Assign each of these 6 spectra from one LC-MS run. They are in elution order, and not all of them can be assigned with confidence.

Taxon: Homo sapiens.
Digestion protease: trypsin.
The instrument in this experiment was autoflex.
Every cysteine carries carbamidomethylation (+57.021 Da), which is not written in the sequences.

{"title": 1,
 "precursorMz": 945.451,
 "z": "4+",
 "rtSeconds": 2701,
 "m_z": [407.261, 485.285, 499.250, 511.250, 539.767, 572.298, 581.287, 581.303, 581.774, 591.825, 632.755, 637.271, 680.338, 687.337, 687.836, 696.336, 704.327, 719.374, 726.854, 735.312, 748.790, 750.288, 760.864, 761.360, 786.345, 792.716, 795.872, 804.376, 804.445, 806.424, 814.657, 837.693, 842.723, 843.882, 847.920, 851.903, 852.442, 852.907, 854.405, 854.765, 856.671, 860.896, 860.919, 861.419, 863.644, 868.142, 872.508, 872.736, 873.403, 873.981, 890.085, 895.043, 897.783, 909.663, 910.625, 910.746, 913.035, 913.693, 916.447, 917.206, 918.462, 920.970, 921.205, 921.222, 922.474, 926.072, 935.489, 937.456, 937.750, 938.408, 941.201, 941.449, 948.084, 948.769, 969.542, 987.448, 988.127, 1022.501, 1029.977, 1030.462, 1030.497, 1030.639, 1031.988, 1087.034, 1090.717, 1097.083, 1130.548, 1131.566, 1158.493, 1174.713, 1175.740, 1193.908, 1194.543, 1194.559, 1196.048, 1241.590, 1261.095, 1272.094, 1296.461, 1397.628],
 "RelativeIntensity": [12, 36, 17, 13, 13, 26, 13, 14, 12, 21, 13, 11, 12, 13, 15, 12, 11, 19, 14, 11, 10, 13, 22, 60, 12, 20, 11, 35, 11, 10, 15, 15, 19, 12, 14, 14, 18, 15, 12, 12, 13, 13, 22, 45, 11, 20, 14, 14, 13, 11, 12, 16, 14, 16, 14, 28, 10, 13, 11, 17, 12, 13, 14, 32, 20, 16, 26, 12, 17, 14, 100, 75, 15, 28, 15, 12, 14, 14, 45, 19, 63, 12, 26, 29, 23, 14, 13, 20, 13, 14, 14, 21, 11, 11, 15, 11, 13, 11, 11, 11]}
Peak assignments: y8+ = 872.508, y9+ +P = 969.542, y9++ = 485.285, y19++ = 1029.977, y22++ +ESI = 1194.559, y24+++ +TE = 873.403, y26+++ +PE = 948.769, y33+++ = 1193.908, b9+ = 935.489, b11++ +PE = 581.303, b13++ +TE = 696.336, b14++ +E = 760.864, b15++ +S = 804.376, b16++ +I = 860.919, b9-NH3+ = 918.462, b11-H2O++ = 572.298, b13-H2O++ = 687.337, b13-NH3++ = 687.836, b15-NH3++ = 795.872, b16-H2O++ = 851.903, b19-NH3++ = 1022.501, precursor-H3PO4++++ = 920.970, precursor-NH3++++ = 941.201, int(PPVL) = 407.261, b16++ iso1 = 861.419, precursor-H3PO4++++ iso1 = 921.222, precursor-NH3++++ iso1 = 941.449
Possible identities:
#1 QAAKPPDLNPETEESIPSRSS(ph)PEGPDPPVLTEVSK: 60%
#2 QAAKPPDLNPETEESIPSRS(ph)SPEGPDPPVLTEVSK: 15%
#3 QAAKPPDLNPETEESIPS(ph)RSSPEGPDPPVLTEVSK: 10%
Same sequence; the site is what is uncertain.

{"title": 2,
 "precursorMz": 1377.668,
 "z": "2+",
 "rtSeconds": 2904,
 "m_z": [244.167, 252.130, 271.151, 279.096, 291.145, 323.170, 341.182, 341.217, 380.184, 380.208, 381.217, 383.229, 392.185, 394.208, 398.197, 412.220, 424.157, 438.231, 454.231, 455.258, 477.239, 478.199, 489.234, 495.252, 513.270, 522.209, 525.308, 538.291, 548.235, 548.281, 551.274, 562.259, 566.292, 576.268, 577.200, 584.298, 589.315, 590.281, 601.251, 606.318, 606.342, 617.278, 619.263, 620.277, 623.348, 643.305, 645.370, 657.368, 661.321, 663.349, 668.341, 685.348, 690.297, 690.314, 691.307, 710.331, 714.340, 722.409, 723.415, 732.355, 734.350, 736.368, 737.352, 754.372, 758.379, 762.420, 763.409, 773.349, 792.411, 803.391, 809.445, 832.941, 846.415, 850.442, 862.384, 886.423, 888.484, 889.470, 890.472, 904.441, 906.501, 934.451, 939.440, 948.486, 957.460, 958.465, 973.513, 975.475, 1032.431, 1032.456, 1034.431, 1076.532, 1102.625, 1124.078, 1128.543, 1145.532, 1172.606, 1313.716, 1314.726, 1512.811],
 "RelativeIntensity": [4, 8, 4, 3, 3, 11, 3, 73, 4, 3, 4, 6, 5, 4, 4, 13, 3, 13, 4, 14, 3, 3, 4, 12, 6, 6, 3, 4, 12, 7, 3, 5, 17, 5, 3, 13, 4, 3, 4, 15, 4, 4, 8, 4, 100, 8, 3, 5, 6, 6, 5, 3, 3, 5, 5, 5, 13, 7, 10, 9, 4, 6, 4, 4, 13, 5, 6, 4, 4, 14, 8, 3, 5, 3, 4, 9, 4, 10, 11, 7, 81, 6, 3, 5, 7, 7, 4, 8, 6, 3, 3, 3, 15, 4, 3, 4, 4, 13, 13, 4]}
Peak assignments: y2+ +PK = 244.167, y3+ +P = 341.217, y4+ +N = 455.258, y6+ +PA = 623.348, y7+ +V = 722.409, y8+ +S = 809.445, y9+ +P = 906.501, y11+ +PV = 1102.625, y13+ +PN = 1313.716, y13++ = 657.368, b2+ +YD = 279.096, b3+ +I = 392.185, b4+ +P = 489.234, b6+ +AT = 661.321, b7+ +A = 732.355, b8+ +A = 803.391, b9+ +T = 904.441, b10+ +A = 975.475, b11+ +T = 1076.532, y4-NH3+ = 438.231, y6-NH3+ = 606.318, y8-NH3+ = 792.411, y9-H2O+ = 888.484, y9-NH3+ = 889.470, b6-H2O+ = 643.305, b7-H2O+ = 714.340, b9-H2O+ = 886.423, b10-H2O+ = 957.460, b12-H3PO4+ = 1145.532, int(PATA) = 341.182, int(IPAT) = 383.229, int(PATAA) = 412.220, int(PSVPAN) = 566.292, y9-NH3+ iso1 = 890.472, b10-H2O+ iso1 = 958.465, y13+ iso1 = 1314.726
Possible identities:
#1 YDIPATAATATS(ph)PTPNPVPSVPANPPK: 55%
#2 YDIPATAATATSPT(ph)PNPVPSVPANPPK: 40%
Same sequence; the site is what is uncertain.

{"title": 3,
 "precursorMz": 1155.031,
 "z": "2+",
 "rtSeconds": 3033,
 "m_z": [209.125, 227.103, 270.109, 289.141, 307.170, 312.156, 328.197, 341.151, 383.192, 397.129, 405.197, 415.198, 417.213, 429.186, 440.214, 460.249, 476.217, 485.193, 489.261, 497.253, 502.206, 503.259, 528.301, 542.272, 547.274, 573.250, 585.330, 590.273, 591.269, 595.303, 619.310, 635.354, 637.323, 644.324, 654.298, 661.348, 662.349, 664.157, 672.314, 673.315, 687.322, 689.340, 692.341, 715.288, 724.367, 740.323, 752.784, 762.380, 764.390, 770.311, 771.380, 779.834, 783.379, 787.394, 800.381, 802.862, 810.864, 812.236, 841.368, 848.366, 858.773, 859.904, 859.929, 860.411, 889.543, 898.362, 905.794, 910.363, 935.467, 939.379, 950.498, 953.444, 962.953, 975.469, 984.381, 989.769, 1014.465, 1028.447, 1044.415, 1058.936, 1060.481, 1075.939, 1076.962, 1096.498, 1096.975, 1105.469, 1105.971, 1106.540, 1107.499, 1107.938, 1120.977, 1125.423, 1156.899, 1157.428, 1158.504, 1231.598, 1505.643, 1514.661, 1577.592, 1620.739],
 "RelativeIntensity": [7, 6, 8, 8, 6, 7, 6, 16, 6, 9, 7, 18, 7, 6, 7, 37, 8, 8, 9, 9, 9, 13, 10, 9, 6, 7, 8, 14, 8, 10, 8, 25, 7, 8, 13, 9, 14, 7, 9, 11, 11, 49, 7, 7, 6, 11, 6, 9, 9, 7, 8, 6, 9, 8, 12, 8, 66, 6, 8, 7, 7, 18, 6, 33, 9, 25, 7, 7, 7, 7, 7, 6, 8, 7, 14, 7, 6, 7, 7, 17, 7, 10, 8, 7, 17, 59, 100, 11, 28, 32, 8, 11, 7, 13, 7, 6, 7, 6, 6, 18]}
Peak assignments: y4+ = 460.249, y8+ = 898.362, y15+ = 1620.739, y15++ = 810.864, y16++ +V = 860.411, b3+ +FWA = 405.197, b5+ +AN = 590.273, b6+ +V = 689.340, y8-H3PO4+ = 800.381, y14-H2O+ = 1505.643, b5-NH3+ = 573.250, b6-NH3+ = 672.314, b9-NH3+ = 953.444, a6+ = 661.348
Possible identities:
#1 FWAANVPPSEALQPSSS(ph)PSTR: 45%
#2 FWAANVPPSEALQPS(ph)SSPSTR: 25%
#3 FWAANVPPSEALQPSS(ph)SPSTR: 15%
Same sequence; the site is what is uncertain.

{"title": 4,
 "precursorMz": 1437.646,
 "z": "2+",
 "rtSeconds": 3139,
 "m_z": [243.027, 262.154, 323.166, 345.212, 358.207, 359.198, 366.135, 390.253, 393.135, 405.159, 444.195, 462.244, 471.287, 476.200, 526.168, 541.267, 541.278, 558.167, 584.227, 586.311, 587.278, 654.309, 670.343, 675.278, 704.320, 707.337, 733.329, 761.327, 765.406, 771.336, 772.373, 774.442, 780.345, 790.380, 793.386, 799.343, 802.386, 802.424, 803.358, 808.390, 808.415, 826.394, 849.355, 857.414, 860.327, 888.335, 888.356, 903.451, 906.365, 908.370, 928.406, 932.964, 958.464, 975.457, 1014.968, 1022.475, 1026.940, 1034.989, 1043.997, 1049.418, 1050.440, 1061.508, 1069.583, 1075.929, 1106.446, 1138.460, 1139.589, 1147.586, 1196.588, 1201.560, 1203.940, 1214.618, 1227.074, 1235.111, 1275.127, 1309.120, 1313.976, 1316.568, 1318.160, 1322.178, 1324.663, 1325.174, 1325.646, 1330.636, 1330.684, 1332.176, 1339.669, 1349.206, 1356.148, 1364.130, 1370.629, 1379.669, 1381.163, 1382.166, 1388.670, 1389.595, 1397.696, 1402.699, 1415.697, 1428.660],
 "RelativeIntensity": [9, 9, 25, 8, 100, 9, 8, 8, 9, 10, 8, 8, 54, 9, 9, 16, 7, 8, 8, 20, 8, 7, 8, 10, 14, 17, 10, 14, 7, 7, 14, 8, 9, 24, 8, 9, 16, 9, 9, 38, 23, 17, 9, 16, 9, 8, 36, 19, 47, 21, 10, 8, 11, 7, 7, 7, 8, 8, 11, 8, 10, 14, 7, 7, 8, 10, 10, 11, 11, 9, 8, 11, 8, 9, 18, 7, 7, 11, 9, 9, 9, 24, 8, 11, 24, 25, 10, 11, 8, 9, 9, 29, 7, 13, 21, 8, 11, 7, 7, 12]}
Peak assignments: y3+ +PNK = 358.207, y4+ +I = 471.287, y5+ +D = 586.311, y7+ +SE = 802.386, y8+ +T = 903.451, y10+ +SA = 1061.508, y23++ = 1196.588, y23-H3PO4++ = 1147.586, y26-H2O++ = 1364.130, b5-H3PO4+ = 541.267, b8-H3PO4+ = 826.394, b8-H2O+ = 906.365, precursor-H3PO4++ = 1388.670, precursor-H2O++ = 1428.660
Possible identities:
#1 EVSS(ph)RPSTPGLS(ph)VVSGISATSEDIPNK: 30%
#2 EVS(ph)SRPSTPGLS(ph)VVSGISATSEDIPNK: 15%
#3 EVSS(ph)RPSTPGLSVVS(ph)GISATSEDIPNK: 10%
#4 EVSSRPST(ph)PGLS(ph)VVSGISATSEDIPNK: 5%
Same sequence; the site is what is uncertain.

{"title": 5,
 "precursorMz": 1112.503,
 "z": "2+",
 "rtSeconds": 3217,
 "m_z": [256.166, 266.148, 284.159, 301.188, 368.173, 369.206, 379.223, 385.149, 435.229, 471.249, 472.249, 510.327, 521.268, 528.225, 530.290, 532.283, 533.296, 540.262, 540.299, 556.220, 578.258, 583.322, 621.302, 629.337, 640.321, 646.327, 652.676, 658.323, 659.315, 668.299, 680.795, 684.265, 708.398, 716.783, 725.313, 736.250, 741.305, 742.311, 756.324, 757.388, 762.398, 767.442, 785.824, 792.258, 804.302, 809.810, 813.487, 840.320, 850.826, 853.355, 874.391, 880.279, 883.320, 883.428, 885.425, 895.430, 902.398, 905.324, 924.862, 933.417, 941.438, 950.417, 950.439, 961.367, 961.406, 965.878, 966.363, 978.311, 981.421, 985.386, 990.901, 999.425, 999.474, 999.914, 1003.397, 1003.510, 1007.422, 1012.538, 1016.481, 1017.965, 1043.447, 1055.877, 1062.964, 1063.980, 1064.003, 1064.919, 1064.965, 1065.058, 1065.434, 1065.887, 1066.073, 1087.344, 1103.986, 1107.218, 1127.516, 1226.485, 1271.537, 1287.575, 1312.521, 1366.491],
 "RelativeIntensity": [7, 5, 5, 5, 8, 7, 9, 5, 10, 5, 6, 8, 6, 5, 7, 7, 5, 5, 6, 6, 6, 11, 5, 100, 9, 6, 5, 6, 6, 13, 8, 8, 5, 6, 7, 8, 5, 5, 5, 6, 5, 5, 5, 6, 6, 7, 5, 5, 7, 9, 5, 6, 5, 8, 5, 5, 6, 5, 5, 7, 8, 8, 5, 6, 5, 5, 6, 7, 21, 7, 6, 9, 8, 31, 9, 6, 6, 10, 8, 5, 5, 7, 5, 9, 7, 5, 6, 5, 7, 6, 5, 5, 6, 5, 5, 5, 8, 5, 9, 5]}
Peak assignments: y3+ +PYR = 435.229, y4+ +P = 532.283, y5+ +P = 629.337, y7+ +GS(ph) = 853.355, y9+ +GA = 981.421, y12+ +SED = 1312.521, y18++ = 999.425, b5+ = 510.327, y9-H3PO4+ = 883.428, y11-H3PO4+ = 1127.516, y18-H3PO4++ = 950.439, y18-NH3++ = 990.901, precursor-NH3++ = 1103.986, int(PSV-H2O) = 266.148, int(PSV) = 284.159
Possible identities:
#1 LLPSVWSESEDGAGS(ph)PPPYR: 90%
Elemental formula: C96H143N24O35P
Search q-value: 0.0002

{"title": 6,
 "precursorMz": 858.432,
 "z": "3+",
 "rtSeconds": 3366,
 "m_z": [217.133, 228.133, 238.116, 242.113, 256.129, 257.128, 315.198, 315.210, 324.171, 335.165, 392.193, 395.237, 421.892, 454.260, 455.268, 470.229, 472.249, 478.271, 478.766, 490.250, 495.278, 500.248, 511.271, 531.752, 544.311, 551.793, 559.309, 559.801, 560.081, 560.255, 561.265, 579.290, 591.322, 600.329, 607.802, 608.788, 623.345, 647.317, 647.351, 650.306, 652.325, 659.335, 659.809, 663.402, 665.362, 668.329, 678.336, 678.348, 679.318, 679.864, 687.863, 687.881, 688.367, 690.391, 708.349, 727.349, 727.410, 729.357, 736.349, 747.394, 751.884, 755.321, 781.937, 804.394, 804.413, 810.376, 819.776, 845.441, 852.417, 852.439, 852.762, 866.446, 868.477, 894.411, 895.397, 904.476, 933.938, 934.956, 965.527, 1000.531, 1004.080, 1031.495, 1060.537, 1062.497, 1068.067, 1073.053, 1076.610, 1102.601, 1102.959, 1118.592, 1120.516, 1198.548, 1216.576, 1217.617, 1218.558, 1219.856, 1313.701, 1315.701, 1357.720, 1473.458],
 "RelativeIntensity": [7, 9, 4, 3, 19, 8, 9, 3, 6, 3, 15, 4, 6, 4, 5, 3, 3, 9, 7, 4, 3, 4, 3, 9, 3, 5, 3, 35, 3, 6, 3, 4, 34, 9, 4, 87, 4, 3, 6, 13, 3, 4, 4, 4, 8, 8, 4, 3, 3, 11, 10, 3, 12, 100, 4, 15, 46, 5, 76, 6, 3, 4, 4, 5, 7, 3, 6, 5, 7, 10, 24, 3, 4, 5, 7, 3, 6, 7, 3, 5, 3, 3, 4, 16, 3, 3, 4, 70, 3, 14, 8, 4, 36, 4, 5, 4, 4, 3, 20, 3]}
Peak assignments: y3+ +PAK = 315.198, y7+ = 727.410, y8+ +S(ph) = 894.411, y10+ +PA = 1062.497, y10++ = 531.752, y12+ +PG = 1216.576, y12++ = 608.788, y15++ +PGT = 736.349, b2+ +(ac)-AQ = 242.113, b4+ +VL = 454.260, b5+ +H = 591.322, b6+ +V = 690.391, b9++ +PAP = 478.271, b10+ +F = 1102.601, b11++ +P = 600.329, b13+ +GT = 1357.720, y11-H3PO4++ = 511.271, y12-H3PO4+ = 1118.592, y12-H3PO4++ = 559.801, y13-H2O++ = 650.306, y15-H2O++ = 727.349, y19-NH3++ = 933.938, y22-H3PO4++ = 1068.067, b15-H2O++ = 747.394, precursor-NH3+++ = 852.762, int(QV) = 228.133, int(PGT-H2O) = 238.116, int(PGT) = 256.129, int(PFPGT) = 500.248
Possible identities:
#1 (ac)-AQVLHVPAPFPGTPGPAS(ph)PPAFPAK: 99%
Elemental formula: C119H178N29O33P
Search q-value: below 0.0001